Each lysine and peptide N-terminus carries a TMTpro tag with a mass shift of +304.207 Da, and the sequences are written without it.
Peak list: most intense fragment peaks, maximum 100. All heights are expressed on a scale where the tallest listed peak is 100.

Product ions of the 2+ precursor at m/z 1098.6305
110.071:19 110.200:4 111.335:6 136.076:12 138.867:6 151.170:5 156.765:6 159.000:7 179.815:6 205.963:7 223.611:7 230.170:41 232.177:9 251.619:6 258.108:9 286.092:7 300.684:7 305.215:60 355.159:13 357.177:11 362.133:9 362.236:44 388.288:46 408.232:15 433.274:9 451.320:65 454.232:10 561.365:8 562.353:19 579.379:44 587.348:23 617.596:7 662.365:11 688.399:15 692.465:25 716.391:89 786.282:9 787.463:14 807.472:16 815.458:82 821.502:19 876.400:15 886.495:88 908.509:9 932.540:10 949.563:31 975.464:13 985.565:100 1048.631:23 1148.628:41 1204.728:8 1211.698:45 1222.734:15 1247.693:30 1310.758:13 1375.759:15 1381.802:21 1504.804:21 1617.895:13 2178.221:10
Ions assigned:
- 451.320: y1
- 579.379: y2
- 692.465: y3
- 821.502: y4
- 949.563: y5
- 1048.631: y6
- 1211.698: y7
- 1310.758: y8
- 1381.802: y9
- 362.236: b1
- 587.348: b3
- 716.391: b4
- 815.458: b5
- 886.495: b6
- 985.565: b7
- 1148.628: b8
- 1247.693: b9
- 1375.759: b10
- 1504.804: b11
- 1617.895: b12
- 561.365: y2-H2O
- 562.353: y2-NH3
- 932.540: y5-NH3
- 688.399: a4
- 787.463: a5
- 258.108: int. QE
- 355.159: int. PQE
- 357.177: int. QEV
- 454.232: int. PQEV
- 136.076: immonium Y
- 305.215: cleaved tag
Proposed sequence: GPQEVAVYVQEIQK (99%)
Error: +0.8 ppm
Explained intensity: 75%
Backbone bonds with an ion: 12 of 13
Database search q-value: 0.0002
Residues the ladder does not order: P2-Q3

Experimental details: The specimen is from Mus musculus. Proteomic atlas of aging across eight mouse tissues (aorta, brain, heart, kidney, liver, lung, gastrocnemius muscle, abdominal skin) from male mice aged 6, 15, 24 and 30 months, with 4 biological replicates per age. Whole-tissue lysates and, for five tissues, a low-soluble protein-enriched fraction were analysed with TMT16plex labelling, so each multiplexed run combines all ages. The sample: strain: C57BL/6J; genotype: wild type; mixed in run: ages 6, 15, 24 and 30 months. The proteins were cleaved with trypsin. Spectrometer: Orbitrap Fusion Lumos.